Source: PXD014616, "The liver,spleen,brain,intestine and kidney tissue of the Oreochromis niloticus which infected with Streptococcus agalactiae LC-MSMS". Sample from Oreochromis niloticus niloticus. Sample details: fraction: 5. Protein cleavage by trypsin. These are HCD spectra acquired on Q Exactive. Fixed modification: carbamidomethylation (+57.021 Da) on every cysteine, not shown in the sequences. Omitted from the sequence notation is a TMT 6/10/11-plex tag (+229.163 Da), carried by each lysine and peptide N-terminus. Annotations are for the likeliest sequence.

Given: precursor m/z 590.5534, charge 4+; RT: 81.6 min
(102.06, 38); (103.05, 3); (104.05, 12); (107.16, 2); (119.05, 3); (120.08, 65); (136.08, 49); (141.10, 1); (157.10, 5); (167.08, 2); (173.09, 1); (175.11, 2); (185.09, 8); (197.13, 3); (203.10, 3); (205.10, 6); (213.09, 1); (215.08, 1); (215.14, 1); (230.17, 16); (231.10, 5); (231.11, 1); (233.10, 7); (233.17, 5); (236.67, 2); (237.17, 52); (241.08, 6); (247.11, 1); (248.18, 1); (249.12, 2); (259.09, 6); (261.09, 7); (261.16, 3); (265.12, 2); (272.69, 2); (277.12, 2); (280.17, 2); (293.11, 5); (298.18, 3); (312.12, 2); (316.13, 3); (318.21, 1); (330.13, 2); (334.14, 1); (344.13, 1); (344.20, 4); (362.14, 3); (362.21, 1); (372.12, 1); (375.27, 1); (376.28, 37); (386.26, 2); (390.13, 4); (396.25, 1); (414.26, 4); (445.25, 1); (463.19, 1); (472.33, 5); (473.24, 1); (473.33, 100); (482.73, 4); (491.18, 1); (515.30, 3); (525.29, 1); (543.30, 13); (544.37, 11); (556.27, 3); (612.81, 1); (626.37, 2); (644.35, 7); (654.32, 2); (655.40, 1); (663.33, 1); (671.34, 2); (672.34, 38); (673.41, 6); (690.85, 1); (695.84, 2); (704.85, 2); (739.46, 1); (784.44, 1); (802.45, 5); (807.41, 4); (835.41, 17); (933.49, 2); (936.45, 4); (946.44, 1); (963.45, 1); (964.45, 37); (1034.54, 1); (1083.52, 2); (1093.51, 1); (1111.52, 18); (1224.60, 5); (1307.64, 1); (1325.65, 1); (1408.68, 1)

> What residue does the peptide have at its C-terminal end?
K, lysine.

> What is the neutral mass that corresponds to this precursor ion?
With 1.00728 as the proton mass, (m/z − 1.00728) × 4 = 2358.184 Da.

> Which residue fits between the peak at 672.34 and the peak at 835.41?
Spacing 163.07 -> tyrosine (Y), residue mass 163.06.

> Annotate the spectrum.
376.28 [y1], 473.33 [y2], 237.17 [y2++], 544.37 [y3], 272.69 [y3++], 673.41 [y4], 802.45 [y5], 933.49 [y6], 1034.54 [y7], 414.26 [b2], 543.30 [b3], 672.34 [b4], 835.41 [b5], 964.45 [b6], 1111.52 [b7], 1224.60 [b8], 1325.65 [b9], 655.40 [y4-H2O], 784.44 [y5-H2O], 396.25 [b2-H2O], 525.29 [b3-H2O], 654.32 [b4-H2O], 946.44 [b6-H2O], 1093.51 [b7-H2O], 1307.64 [b9-H2O], 1408.68 [b10-H2O], 386.26 [a2], 515.30 [a3], 644.35 [a4], 807.41 [a5], 936.45 [a6], 1083.52 [a7], 175.11 [internal TT-CO], 185.09 [internal TT-H2O], 197.13 [internal LT-H2O], 203.10 [internal TT], 205.10 [internal TM-CO], 215.08 [internal TM-H2O], 215.14 [internal LT], 231.10 [internal EE-CO], 233.10 [internal TM], 233.17 [internal FL-CO], 241.08 [internal EE-H2O], 249.12 [internal EF-CO], 259.09 [internal EE], 261.09 [internal ME], 261.16 [internal FL], 265.12 [internal EY-CO], 277.12 [internal EF], 293.11 [internal EY], 312.12 [internal EEA-H2O], 316.13 [internal TTM-H2O], 330.13 [internal EEA], 334.14 [internal TTM], 344.13 [internal TME-H2O], 344.20 [internal FLT-H2O], 362.14 [internal TME], 362.21 [internal FLT], 372.12 [internal MEE-H2O], 390.13 [internal MEE], 463.19 [internal TTME], 491.18 [internal TMEE], 102.06 [imm. E], 104.05 [imm. M], 120.08 [imm. F], 136.08 [imm. Y], 230.17 [tag ion]

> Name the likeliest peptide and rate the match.
PSEEYEFLTTMEEAPK
Estimated confidence: 99%
Runners-up: none in contention

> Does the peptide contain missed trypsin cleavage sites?
The peptide contains none.